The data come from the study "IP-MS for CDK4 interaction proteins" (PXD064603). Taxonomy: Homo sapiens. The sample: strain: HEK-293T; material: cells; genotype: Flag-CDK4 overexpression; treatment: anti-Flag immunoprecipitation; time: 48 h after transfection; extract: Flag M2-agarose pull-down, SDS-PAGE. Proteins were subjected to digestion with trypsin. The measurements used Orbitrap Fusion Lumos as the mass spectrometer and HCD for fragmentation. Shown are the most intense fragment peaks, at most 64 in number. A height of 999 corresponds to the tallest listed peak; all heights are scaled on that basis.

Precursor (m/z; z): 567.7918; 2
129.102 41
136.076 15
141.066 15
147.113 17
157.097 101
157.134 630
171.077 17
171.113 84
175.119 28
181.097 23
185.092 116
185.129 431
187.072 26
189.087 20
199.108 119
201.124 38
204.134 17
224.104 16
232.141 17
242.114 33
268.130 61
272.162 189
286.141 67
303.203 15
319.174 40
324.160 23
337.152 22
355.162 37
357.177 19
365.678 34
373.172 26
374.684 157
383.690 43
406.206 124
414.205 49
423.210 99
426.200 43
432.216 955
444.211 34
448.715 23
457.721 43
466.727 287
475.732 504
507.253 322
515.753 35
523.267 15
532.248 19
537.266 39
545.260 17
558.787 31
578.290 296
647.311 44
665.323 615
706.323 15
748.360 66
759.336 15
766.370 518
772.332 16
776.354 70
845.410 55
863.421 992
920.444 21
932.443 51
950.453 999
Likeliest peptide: AISPTSATSSGR
Estimated confidence: 0.99
Modifications: none | Chemical formula: C45H79N15O19 | Calculated monoisotopic mass: 1133.5677 Da | Protein: Unconventional myosin-Va (MYO5A, Q9Y4I1) | Protein positions: 598-609 | Precursor neutral mass: 1133.569 Da | Order taken from the database: A1-I2
Assignments: 175.12 (y1), 232.14 (y2), 319.17 (y3), 406.21 (y4), 507.25 (y5), 578.29 (y6), 665.32 (y7), 766.37 (y8), 383.69 (y8^2), 863.42 (y9), 432.22 (y9^2), 950.45 (y10), 475.73 (y10^2), 185.13 (b2), 272.16 (b3), 647.31 (y7-18), 324.16 (y7-18^2), 748.36 (y8-18), 374.68 (y8-18^2), 845.41 (y9-18), 423.21 (y9-18^2), 932.44 (y10-18), 466.73 (y10-18^2), 523.27 (y11-18^2), 157.13 (a2), 558.79 (p-18^2), 157.10 (int(SP-28)), 171.08 (int(TS-18)), 171.11 (int(PT-28)), 181.10 (int(PT-18)), 185.09 (int(SP)), 189.09 (int(TS)), 199.11 (int(PT)), 201.12 (int(IS)), 268.13 (int(SPT-18)), 286.14 (int(SPT)), 357.18 (int(PTSA)), 373.17 (int(SPTS)), 545.26 (int(PTSATS))